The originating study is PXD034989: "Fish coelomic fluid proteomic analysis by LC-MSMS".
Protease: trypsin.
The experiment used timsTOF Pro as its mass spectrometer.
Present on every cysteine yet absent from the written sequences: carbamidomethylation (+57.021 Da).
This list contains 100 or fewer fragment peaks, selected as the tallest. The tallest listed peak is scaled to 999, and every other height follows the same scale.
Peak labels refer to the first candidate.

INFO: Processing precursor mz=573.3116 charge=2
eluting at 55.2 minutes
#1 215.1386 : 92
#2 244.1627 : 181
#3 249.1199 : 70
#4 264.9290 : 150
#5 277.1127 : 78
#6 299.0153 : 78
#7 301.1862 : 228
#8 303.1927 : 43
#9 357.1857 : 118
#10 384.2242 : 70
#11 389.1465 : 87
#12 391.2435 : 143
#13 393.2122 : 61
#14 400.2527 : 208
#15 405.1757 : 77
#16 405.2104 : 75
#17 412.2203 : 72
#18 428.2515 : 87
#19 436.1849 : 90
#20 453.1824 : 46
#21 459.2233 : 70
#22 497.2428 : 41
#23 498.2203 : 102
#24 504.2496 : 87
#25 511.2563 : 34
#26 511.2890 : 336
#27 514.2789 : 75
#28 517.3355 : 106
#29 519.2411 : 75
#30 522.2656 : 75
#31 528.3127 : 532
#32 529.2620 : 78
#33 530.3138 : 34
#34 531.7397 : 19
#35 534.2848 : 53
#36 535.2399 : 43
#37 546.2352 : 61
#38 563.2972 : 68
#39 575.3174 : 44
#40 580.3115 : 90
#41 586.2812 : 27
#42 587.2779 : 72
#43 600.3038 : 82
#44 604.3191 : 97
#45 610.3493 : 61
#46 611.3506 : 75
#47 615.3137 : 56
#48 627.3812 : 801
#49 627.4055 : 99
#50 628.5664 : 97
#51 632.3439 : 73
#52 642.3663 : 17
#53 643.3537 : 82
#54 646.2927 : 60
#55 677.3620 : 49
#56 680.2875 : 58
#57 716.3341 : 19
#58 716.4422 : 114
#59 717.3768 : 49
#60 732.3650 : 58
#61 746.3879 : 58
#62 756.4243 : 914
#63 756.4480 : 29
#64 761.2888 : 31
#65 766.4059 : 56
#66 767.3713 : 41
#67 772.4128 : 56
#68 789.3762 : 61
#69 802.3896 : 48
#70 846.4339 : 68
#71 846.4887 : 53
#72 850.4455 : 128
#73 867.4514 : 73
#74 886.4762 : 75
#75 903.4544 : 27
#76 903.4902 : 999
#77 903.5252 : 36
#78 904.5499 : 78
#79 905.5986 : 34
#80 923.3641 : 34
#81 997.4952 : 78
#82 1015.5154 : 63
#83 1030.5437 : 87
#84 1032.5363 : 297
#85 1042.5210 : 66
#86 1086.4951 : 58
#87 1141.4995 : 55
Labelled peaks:
903.4902	y8+
756.4243	y7+
627.3812	y6+
528.3127	y5+
511.2890	y5-NH3+
1032.5363	y9+
301.1862	y3+
400.2527	y4+
244.1627	y2+
215.1386	a2+
600.3038	b5-H2O+
519.2411	b4+
384.2242	internal VQVG
1015.5154	y9-NH3+
610.3493	y6-NH3+
Likeliest peptide: LEFEVQVGPK
Match confidence: almost certain, 99%
Mods: none
Precursor mass error: -3.6 ppm
Bonds covered: 8 of 9
Precursor neutral mass: 1144.609 Da
Order taken from the database: P9-K10